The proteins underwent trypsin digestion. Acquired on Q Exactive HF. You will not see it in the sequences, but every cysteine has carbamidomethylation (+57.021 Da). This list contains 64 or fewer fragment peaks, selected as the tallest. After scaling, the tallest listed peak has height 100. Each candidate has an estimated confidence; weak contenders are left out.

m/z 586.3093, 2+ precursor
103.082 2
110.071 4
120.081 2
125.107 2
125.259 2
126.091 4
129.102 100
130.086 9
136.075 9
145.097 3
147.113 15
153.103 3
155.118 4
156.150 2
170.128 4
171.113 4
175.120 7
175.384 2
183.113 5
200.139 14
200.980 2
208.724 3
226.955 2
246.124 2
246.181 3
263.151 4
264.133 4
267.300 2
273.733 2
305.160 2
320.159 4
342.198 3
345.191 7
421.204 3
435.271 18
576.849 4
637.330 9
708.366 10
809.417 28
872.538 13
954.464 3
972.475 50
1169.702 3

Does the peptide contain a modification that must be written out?
None to report.

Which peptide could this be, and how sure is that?
AKYTASDLFR
Conf.: 0.99

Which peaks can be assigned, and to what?
120.081 -> immonium F, 136.075 -> immonium Y, 175.120 -> y1, 183.113 -> b2-17, 200.139 -> b2, 305.160 -> y2-17, 345.191 -> b3-18, 435.271 -> y3, 637.330 -> y5, 708.366 -> y6, 809.417 -> y7, 954.464 -> y8-18, 972.475 -> y8

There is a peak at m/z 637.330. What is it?
mz=637.330; ion=y5; description=the last 5 residues (SDLFR), charge 1+